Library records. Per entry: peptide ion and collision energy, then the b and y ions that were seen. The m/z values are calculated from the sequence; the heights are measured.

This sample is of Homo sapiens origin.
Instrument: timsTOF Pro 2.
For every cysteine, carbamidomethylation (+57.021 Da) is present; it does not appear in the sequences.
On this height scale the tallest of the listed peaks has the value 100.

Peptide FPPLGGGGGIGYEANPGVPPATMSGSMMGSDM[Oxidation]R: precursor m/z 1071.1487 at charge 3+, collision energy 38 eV
<pre>
740.373(24) [b9];
786.320(100) [y15 2+];
910.478(15) [b11];
912.891(43) [y18 2+];
969.912(52) [y19 2+];
1073.542(51) [b12];
1074.401(22) [y10];
1387.664(15) [b15];
1571.632(28) [y15]
</pre>

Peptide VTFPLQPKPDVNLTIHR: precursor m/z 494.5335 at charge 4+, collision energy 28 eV
<pre>
312.178(100) [y2];
425.262(76) [y3];
526.310(65) [y4];
532.796(42) [y9 2+];
639.394(71) [y5];
645.370(57) [y11 2+];
686.387(42) [b6];
709.399(45) [y12 2+];
753.437(50) [y6];
765.941(51) [y13 2+];
814.468(44) [y14 2+];
852.505(31) [y7];
967.532(33) [y8];
1064.585(45) [y9];
1192.680(9) [y10];
1289.732(21) [y11]
</pre>

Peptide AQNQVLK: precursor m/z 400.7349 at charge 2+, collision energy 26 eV
<pre>
260.197(26) [y2];
359.265(21) [y3];
442.204(20) [b4];
487.324(21) [y4];
541.273(13) [b5];
601.367(100) [y5];
654.357(15) [b6];
729.425(14) [y6]
</pre>

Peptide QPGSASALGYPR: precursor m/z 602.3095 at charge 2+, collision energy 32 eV
<pre>
272.172(59) [y2];
283.140(76) [b3];
441.209(43) [b5];
676.378(100) [y6];
712.362(55) [b8];
763.410(58) [y7];
769.384(11) [b9];
834.447(67) [y8];
921.479(53) [y9];
932.447(65) [b10];
978.500(90) [y10];
1029.500(25) [b11];
1075.553(58) [y11]
</pre>